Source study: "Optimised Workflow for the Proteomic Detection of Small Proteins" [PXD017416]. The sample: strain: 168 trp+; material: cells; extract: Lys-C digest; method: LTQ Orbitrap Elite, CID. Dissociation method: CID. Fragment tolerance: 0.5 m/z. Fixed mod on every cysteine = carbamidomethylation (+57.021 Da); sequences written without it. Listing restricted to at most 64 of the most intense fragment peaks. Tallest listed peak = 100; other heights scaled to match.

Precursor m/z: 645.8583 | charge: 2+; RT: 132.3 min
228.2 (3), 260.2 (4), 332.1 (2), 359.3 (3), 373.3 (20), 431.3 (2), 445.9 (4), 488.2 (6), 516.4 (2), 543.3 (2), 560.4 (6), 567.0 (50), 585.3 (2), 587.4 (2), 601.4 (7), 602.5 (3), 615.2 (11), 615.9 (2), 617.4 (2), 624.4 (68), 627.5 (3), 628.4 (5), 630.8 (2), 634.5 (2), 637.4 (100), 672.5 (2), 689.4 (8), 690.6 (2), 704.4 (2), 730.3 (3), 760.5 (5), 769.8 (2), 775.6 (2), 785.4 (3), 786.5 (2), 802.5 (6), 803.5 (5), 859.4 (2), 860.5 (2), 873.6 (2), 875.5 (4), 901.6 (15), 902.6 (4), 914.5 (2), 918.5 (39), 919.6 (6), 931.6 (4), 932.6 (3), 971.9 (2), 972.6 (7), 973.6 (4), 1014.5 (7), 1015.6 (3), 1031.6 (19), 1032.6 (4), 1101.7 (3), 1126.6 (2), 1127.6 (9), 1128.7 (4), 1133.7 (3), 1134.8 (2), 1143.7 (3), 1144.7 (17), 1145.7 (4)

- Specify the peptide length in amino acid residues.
  It contains 10 residues.

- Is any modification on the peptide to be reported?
  Yes. What should be reported: carbamylation on the N-terminus.

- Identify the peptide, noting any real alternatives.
  (+43.01)-DLERFVDIIK (confidence 85%)

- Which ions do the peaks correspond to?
  260.2 y2 | 373.3 a3 or y3 | 445.9 y7++ | 488.2 y4 | 567.0 y9++ | 587.4 y5 | 704.4 b5 | 785.4 b6-H2O | 803.5 b6 | 873.6 y7-NH3 | 901.6 b7-NH3 | 902.6 b7-NH3 isotope | 918.5 b7 | 919.6 b7 isotope | 1014.5 b8-NH3 | 1015.6 b8-NH3 isotope | 1031.6 b8 | 1032.6 b8 isotope | 1126.6 b9-H2O | 1127.6 b9-NH3 | 1128.7 b9-NH3 isotope | 1144.7 b9 | 1145.7 b9 isotope

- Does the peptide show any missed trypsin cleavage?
  1; cleavage was missed after R4.